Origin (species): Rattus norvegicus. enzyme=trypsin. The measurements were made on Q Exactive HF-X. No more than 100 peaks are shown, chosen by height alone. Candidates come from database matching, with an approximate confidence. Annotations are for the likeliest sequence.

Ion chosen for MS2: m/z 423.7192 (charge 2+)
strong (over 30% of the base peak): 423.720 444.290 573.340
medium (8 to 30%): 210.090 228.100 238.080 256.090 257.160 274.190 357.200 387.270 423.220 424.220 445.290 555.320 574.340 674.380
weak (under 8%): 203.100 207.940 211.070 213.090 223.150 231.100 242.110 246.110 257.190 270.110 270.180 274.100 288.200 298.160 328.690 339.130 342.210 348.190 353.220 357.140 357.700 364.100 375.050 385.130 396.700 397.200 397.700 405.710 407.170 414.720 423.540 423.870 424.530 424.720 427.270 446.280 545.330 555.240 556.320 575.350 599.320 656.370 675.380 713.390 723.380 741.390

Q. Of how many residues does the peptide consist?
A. It contains 8 residues.

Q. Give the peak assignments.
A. 246.11: a3, 256.09: b3-H2O, 257.16: y2-NH3, 270.18: GLV internal, 274.10: b3, 274.19: y2, 328.69: y6-H2O(2+), 357.20: y7-H2O(2+), 357.70: y7-H2O(2+)+i, 385.13: b4-H2O, 387.27: y3, 414.72: precursor-H2O(2+), 423.72: precursor(2+), 424.22: precursor(2+)+i, 424.72: precursor(2+)+2i, 427.27: y4-NH3, 444.29: y4, 445.29: y4+i, 555.24: b6-H2O, 555.32: y5-H2O, 556.32: y5-H2O+i, 573.34: y5, 574.34: y5+i, 656.37: y6-H2O, 674.38: y6, 675.38: y6+i, 713.39: y7-H2O

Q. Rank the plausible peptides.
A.
1. DGTEGLVR	99%